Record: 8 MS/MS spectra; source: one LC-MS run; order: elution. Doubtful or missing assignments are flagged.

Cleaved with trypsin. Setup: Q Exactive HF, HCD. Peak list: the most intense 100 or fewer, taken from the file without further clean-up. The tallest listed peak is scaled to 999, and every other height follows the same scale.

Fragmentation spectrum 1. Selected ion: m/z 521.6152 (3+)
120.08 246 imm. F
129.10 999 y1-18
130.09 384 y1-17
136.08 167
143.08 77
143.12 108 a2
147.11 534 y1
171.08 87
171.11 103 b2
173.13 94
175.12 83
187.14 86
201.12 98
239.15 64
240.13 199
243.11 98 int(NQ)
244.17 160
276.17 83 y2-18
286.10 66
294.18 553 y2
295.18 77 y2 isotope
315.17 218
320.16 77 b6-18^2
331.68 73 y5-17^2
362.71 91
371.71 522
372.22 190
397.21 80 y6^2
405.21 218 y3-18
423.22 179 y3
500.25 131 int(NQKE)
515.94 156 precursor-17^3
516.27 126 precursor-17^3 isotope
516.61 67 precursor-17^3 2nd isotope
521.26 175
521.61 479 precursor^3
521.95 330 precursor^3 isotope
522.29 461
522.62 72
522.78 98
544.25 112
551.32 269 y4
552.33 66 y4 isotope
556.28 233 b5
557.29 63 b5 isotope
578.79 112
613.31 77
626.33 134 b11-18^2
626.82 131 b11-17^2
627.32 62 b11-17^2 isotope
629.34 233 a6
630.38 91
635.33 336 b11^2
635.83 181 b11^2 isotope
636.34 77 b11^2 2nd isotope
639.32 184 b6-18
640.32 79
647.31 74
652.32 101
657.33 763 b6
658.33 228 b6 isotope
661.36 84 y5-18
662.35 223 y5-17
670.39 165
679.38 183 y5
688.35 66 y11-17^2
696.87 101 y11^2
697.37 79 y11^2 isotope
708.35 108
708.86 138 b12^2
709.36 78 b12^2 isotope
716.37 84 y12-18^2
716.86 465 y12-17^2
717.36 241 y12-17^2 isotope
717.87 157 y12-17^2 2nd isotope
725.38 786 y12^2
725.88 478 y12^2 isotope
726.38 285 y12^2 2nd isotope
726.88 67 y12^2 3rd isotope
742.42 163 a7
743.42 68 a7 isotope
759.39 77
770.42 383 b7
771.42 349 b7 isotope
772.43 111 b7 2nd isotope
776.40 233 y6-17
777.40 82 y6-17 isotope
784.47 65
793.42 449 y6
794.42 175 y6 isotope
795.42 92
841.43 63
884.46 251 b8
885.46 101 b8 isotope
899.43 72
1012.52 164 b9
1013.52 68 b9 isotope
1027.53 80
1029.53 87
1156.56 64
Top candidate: LGNRDTLNQKEFK
ID confidence: 99%
Could also be: none
Elemental formula: C67H111N21O22; Intensity explained: 76%

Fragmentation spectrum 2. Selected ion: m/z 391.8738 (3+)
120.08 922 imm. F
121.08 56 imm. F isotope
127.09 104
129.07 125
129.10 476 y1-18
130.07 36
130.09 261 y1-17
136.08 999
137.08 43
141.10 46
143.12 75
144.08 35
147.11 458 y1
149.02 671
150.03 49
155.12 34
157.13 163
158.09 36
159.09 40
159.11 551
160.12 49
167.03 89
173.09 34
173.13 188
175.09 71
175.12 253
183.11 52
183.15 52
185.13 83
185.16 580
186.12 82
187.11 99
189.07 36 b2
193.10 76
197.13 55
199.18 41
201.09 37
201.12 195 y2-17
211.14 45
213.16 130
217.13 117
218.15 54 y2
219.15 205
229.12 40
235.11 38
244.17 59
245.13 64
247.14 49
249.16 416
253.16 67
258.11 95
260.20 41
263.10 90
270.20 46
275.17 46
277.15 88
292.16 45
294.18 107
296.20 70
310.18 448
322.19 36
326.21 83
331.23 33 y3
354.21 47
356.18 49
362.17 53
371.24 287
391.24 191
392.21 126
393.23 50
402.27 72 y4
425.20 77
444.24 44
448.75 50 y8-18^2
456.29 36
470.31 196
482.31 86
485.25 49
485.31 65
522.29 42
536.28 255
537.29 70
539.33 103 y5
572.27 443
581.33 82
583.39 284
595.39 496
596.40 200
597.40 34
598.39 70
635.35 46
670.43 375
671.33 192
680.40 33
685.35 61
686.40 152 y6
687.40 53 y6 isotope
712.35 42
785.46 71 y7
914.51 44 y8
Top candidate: MGAEVFHALAK
ID confidence: 99%
Could also be: none
Elemental formula: C53H84N14O14S; Intensity explained: 21%

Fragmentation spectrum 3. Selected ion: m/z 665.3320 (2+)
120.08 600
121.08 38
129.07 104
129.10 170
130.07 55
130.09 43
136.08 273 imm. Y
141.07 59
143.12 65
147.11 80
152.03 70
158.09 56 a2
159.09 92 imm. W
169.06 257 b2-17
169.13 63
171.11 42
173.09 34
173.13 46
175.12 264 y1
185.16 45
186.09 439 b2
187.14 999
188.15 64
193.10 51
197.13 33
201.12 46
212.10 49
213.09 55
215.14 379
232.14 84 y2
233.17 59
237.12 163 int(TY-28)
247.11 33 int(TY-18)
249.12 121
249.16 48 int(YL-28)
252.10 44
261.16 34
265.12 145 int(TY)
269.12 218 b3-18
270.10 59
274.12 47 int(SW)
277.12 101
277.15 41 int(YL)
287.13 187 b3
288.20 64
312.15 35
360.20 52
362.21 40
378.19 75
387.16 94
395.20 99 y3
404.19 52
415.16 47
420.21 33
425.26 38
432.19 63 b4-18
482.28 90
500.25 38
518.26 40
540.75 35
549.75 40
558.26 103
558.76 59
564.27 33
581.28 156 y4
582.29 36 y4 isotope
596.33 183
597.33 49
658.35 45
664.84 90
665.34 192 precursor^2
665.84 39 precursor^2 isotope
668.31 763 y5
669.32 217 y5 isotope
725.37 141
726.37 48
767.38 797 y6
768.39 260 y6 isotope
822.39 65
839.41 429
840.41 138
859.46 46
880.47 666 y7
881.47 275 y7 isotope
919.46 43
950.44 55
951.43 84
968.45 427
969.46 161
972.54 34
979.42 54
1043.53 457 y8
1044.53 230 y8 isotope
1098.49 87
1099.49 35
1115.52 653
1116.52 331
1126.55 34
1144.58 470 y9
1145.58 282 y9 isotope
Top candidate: GQTYLVSWYGR
ID confidence: 99%
Could also be: none
Elemental formula: C62H88N16O17; Intensity explained: 48%

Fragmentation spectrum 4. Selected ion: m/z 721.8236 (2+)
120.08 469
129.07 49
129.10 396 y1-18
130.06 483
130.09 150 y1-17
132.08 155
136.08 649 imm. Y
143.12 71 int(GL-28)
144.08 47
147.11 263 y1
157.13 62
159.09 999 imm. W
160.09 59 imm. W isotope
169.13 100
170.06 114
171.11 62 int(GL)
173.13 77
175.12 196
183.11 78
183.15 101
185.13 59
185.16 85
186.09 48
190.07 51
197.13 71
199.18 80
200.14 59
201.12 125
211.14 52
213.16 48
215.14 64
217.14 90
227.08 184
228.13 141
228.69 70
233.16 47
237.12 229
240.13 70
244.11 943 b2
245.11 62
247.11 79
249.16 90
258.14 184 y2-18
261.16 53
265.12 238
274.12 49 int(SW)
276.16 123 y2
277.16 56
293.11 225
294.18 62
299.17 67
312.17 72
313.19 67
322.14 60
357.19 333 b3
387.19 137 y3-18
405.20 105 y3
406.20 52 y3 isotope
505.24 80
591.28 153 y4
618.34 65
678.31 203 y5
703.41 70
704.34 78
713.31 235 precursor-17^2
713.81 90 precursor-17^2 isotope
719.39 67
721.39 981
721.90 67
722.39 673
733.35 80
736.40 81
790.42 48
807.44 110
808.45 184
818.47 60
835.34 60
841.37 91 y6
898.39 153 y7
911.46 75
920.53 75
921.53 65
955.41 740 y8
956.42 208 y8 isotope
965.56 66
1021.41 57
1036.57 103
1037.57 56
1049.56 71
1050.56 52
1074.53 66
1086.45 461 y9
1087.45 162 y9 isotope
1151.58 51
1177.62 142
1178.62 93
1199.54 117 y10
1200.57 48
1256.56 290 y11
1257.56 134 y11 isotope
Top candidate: WGLMGGYSWEEK
ID confidence: 99%
Could also be: none
Elemental formula: C67H91N15O19S; Intensity explained: 48%
Another precursor seems to contribute: TYGAELASVDFLR/2 at m/z 721.37, with y1 175.12; b2 265.12; b3 322.14; y6 736.40; y9 1049.56; y11 1177.62

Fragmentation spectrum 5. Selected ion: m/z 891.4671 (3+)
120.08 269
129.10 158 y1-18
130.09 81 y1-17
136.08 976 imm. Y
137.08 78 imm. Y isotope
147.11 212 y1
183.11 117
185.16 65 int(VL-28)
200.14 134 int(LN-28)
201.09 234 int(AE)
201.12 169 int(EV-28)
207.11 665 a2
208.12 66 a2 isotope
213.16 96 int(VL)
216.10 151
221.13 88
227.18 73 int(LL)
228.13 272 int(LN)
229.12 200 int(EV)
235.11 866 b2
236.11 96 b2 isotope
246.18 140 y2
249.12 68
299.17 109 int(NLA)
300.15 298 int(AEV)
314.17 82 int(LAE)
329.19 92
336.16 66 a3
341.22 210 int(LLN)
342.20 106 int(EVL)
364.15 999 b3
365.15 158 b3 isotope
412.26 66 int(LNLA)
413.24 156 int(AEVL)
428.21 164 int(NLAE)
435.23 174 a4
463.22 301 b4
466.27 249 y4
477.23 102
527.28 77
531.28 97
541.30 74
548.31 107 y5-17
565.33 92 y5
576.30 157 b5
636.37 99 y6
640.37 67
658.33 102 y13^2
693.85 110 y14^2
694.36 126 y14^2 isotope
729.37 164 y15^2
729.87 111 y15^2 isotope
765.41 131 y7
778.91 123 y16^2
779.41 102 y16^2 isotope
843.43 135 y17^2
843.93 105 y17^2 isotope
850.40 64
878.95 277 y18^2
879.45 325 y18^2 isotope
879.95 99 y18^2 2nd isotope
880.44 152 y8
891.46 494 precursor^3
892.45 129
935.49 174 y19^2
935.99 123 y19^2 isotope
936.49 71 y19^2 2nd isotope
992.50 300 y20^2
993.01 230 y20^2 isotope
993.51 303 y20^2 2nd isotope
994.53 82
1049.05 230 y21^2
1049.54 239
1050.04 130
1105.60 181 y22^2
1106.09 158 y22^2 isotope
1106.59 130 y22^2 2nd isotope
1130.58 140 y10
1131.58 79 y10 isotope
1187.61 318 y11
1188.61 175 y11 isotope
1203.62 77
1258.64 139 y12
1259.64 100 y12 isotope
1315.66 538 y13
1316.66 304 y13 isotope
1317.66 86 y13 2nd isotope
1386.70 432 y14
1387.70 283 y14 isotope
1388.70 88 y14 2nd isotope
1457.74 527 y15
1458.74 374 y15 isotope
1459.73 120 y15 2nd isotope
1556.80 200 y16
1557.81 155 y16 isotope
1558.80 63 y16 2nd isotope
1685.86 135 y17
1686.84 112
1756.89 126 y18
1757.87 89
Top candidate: YAEVLLNLAEVAAGAGHLDEAVGYVK
ID confidence: 99%
Could also be: none
Elemental formula: C121H190N30O38; Intensity explained: 89%

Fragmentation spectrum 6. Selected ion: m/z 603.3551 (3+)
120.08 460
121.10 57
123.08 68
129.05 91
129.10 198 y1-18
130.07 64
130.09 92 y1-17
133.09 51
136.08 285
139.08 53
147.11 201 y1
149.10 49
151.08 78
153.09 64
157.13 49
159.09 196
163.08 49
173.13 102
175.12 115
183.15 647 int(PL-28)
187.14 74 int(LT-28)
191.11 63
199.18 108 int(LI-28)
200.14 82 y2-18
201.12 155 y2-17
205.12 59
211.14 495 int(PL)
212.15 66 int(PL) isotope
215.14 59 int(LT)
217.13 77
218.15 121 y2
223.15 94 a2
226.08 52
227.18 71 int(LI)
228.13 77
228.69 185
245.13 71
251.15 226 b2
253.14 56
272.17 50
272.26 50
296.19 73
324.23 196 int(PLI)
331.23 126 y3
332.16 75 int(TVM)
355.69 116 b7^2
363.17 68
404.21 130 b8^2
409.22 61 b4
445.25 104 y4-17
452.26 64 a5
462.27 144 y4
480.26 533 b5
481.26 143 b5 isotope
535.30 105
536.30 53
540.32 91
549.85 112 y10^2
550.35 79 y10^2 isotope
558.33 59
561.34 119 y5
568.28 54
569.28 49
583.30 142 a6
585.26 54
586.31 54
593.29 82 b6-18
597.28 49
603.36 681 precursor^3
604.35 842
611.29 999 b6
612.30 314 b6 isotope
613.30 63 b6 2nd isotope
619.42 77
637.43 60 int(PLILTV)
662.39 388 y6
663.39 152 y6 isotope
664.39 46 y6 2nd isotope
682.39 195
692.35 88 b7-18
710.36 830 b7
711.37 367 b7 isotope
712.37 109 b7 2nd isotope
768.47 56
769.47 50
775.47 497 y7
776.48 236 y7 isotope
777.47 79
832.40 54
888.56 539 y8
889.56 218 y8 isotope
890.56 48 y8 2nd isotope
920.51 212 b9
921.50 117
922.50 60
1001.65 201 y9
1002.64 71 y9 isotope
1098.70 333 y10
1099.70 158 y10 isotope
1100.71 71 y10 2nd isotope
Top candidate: HLSAAMVPLILTVMLAK
ID confidence: 50%
Could also be: HLSAAMVPIILTVMLAK (50%)
Mass alone cannot separate the I and L versions.

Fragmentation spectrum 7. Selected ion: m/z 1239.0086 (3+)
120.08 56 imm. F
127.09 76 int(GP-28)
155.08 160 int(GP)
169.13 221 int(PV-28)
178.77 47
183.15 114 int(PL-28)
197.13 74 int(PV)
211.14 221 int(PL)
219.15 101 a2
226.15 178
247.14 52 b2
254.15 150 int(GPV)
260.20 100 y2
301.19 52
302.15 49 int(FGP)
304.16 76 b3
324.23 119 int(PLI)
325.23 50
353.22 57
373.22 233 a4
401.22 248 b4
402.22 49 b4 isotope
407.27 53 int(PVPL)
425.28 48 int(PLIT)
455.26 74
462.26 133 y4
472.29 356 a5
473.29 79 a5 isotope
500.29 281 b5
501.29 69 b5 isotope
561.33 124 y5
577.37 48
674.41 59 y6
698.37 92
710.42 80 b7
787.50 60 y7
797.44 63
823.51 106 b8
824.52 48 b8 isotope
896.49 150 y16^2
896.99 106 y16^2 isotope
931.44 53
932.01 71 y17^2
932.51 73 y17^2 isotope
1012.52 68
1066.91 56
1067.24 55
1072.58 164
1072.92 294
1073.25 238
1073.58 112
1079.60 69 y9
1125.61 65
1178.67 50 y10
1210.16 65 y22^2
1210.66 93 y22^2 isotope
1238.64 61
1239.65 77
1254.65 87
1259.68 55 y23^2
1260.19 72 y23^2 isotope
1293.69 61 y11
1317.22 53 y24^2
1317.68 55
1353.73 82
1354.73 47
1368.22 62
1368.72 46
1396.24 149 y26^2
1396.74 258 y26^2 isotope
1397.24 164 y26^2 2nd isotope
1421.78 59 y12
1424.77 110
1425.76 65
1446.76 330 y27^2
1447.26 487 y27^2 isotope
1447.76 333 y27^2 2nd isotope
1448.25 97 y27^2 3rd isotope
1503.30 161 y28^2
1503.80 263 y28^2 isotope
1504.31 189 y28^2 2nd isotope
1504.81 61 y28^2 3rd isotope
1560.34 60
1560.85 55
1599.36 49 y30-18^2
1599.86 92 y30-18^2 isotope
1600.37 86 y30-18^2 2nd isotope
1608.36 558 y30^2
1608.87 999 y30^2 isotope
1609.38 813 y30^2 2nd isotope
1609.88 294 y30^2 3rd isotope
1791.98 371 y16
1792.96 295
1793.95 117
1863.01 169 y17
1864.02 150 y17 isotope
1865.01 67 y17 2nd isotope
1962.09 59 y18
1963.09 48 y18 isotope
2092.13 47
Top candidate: VFGPVPLITGTDVSQLEVAPSSVKDVYELIVSDLK
ID confidence: 99%
Could also be: none
Elemental formula: C170H276N38O54; Intensity explained: 78%

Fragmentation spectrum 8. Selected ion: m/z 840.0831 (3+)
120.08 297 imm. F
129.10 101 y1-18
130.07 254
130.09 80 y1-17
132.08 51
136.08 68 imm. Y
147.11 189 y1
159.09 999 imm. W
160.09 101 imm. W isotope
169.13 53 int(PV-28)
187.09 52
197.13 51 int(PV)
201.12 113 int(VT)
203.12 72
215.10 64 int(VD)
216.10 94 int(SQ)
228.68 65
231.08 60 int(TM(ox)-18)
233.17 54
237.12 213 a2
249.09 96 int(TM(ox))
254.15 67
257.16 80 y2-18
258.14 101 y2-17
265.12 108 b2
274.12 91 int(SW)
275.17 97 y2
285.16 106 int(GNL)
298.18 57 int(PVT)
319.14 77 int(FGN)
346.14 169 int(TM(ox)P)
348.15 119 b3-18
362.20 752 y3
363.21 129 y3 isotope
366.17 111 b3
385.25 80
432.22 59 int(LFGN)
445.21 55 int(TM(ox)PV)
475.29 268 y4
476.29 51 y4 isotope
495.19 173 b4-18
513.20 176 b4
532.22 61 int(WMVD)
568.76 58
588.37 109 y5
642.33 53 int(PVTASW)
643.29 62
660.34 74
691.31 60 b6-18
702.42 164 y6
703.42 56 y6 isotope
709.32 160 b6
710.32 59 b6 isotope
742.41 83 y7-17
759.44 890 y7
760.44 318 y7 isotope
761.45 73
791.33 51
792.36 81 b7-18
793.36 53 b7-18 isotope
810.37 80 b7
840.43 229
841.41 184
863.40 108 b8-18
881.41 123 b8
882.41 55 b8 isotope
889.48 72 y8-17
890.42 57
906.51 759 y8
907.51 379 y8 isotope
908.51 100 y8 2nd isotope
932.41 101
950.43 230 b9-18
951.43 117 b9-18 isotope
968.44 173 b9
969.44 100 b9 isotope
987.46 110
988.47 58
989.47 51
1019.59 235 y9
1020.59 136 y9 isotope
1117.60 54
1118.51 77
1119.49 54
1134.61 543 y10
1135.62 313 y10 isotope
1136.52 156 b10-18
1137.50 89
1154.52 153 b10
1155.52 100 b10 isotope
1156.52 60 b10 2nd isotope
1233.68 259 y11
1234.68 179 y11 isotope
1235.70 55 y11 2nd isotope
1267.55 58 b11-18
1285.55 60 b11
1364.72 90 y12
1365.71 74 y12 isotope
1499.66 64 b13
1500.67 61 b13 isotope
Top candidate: TYTM(ox)PVTASWMVDLFGNLLSQK
ID confidence: 99%
Could also be: none
Elemental formula: C114H176N26O34S2; Intensity explained: 86%